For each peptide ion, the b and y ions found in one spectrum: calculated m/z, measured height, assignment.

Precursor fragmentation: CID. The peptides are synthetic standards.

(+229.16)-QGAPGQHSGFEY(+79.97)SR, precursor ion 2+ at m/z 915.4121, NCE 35
262.151 2 y2
358.229 30 b1
415.250 29 b2
453.243 3 b7 2+
463.176 3 y7 2+
486.287 75 b3
496.759 2 b8 2+
505.181 18 y3
525.270 1 b9 2+
583.340 5 b4
595.735 2 y9 2+
598.804 14 b10 2+
624.246 8 y10 2+
634.223 6 y4
640.362 9 b5
663.325 6 b11 2+
672.772 10 y11 2+
708.291 1 y12 2+
736.801 5 y13 2+
768.420 28 b6
781.292 15 y5
784.840 14 b12 2+
828.356 21 b13 2+
838.313 42 y6
905.479 34 b7
925.345 16 y7
992.511 12 b8
1049.533 5 b9
1062.404 14 y8
1196.601 9 b10
1247.484 21 y10
1325.644 15 b11
1344.537 100 y11
1415.574 2 y12
1472.595 16 y13
1568.673 1 b12
1655.705 6 b13

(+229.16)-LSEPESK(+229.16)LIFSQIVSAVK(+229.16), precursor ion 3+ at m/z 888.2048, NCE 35
343.254 17 b1
376.276 45 y1
430.286 10 b2
475.344 10 y2
530.832 7 y8 2+
546.381 14 y3
559.329 21 b3
604.366 3 y9 2+
615.361 10 b7 2+
633.413 34 y4
656.382 7 b4
660.908 14 y10 2+
671.903 34 b8 2+
717.450 17 y11 2+
728.445 62 b9 2+
732.482 52 y5
785.424 21 b5
801.979 38 b10 2+
845.566 100 y6
872.456 86 b6
896.079 3 y12 2+
909.524 52 b12 2+
939.595 48 y13 2+
966.066 62 b13 2+
973.624 17 y7
1004.116 7 y14 2+
1015.601 45 b14 2+
1052.643 62 y15 2+
1059.117 24 b15 2+
1060.656 24 y8
1094.635 17 b16 2+
1117.164 21 y16 2+
1144.169 28 b17 2+
1160.680 31 y17 2+
1207.725 34 y9
1320.809 7 y10
1433.893 7 y11
1455.882 3 b9
1689.983 3 b11

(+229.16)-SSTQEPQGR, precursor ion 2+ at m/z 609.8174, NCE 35
175.119 1 y1
232.140 1 y2
317.202 5 b1
404.234 4 b2
457.252 82 y4
505.282 7 b3
586.294 7 y5
633.341 17 b4
714.353 4 y6
762.383 100 b5
815.401 7 y7
859.436 1 b6
902.433 12 y8
987.494 6 b7
1044.516 7 b8

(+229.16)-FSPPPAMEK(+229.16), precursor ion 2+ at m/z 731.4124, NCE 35
376.276 17 y1
377.239 34 b1
402.728 3 y5 2+
451.254 18 y6 2+
464.271 65 b2
499.781 28 y7 2+
505.318 7 y2
561.323 5 b3
636.359 7 y3
658.376 1 b4
707.396 4 y4
804.449 16 y5
826.466 4 b6
901.501 30 y6
957.507 5 b7
998.554 100 y7
1085.586 39 y8
1086.549 22 b8

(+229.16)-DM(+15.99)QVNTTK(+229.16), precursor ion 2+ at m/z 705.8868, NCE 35
345.197 100 b1
376.276 50 y1
477.323 50 y2
692.414 100 y4
1066.576 50 y7

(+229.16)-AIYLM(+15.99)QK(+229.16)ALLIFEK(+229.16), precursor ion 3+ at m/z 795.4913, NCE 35
301.207 1 b1
376.276 4 y1
505.318 1 y2
652.387 3 y3
661.899 2 b7 2+
690.439 1 b4
697.418 2 b8 2+
710.471 2 y8 2+
753.960 4 b9 2+
765.471 4 y4
774.500 100 y9 2+
810.502 3 b10 2+
867.044 2 b11 2+
878.555 2 y5
991.639 1 y6
1005.099 2 b13 2+
1042.633 1 y13 2+

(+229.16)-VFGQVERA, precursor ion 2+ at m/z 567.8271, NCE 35
246.156 27 y2
301.666 26 y5 2+
329.239 42 b1
330.177 7 y6 2+
375.199 3 y3
403.711 1 y7 2+
474.267 12 y4
476.307 23 b2
523.303 72 b7 2+
602.326 4 y5
659.347 31 y6
661.387 57 b4
760.456 52 b5
806.416 100 y7
889.498 64 b6

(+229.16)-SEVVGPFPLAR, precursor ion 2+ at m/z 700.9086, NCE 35
246.156 2 y2
317.202 19 b1
428.756 1 y8 2+
446.245 100 b2
456.293 20 y4
545.313 92 b3
603.361 2 y5
644.382 100 b4
757.436 98 y7
798.456 5 b6
856.504 77 y8
945.524 81 b7
955.572 61 y9
1042.577 2 b8
1084.615 24 y10
1155.661 17 b9
1226.698 22 b10

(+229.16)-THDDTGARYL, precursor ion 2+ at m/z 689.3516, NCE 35
295.165 2 y2
331.218 10 b1
428.704 8 b6 2+
451.266 3 y3
464.222 6 b7 2+
468.277 8 b2
522.303 2 y4
524.246 8 y9 2+
542.273 38 b8 2+
579.325 7 y5
583.304 85 b3
623.804 13 b9 2+
698.331 100 b4
795.400 80 y7
799.378 5 b5
856.400 3 b6
910.427 14 y8
927.437 7 b7
1047.485 20 y9